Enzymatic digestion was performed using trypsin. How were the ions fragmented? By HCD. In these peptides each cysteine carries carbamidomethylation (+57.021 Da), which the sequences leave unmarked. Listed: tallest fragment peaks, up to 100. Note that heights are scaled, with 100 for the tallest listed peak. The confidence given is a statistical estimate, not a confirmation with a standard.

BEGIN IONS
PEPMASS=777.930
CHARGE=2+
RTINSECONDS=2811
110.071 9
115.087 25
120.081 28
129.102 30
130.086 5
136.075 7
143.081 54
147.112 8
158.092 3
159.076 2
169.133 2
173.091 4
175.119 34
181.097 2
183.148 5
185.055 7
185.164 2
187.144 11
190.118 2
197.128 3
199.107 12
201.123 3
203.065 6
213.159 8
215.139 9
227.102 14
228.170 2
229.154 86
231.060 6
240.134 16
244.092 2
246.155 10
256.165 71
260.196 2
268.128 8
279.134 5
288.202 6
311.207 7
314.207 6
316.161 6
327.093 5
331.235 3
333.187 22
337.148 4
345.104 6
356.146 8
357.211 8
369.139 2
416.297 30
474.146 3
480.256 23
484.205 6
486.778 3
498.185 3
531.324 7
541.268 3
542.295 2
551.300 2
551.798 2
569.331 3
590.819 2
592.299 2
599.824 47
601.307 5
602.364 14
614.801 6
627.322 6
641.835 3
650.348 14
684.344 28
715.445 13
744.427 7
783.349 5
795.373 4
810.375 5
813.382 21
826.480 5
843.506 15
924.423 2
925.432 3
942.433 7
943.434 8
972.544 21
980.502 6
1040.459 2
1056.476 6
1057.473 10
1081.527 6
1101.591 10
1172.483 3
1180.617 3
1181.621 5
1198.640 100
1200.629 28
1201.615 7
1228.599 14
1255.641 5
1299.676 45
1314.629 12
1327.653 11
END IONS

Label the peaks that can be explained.
y1 175.119; y2 288.202; y3 416.297; y4 531.324; y5 602.364; y6 715.445; y7 843.506; y8 972.544; y8^2 486.778; y9 1101.591; y9^2 551.300; y10 1198.640; y10^2 599.824; y11^2 650.348; b1 143.081; b2 256.165; b3 357.211; y1-NH3 158.092; y7-NH3 826.480; y9-H2O^2 542.295; y10-NH3 1181.621; y10-H2O^2 590.819; y11-NH3^2 641.835; a1 115.087; a2 228.170; TP-H2O internal 181.097; LT-CO internal 187.144; LT-H2O internal 197.128; TP internal 199.107; LT internal 215.139; PE internal 227.102; PEE internal 356.146; PEEQ internal 484.205; y9^2 13C 551.798

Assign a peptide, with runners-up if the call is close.
(carb)-VLTPEEQLADKLR, confident

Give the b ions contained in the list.
b1, b2 and b3.

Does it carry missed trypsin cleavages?
The enzyme failed to cut after K11, giving a count of 1.

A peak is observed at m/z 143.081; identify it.
Assignment for m/z 143.081: b1, i.e. the first residue (V), charge 1+.

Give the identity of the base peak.
For m/z 1198.640, the assignment is y10: the last 10 residues (PEEQLADKLR), charge 1+.